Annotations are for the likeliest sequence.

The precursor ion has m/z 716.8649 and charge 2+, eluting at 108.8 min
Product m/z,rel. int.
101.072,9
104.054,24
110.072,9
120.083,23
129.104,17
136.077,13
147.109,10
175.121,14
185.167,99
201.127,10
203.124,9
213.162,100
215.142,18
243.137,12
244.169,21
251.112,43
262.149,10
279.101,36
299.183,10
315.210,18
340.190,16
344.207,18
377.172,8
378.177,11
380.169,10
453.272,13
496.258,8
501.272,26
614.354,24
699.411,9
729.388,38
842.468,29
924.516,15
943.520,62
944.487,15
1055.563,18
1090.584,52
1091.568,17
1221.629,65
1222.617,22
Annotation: 104.054 [imm(M)]; 120.083 [imm(F)]; 129.104 [y1-H2O]; 136.077 [imm(Y)]; 279.101 [b2]; 924.516 [y8]; 1055.563 [y9]
Peptide call: DYVMTTLLFSDK (possible)
Observed mass: 1431.715 Da

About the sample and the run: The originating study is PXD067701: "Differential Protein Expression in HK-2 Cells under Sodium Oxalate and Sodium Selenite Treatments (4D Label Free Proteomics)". The sample was obtained from Homo sapiens. Sample conditions: strain: HK-2; material: cells; treatment: sodium oxalate. The protease here was trypsin. The peptide ions were fragmented by HCD; the mass spectrometer was Q Exactive.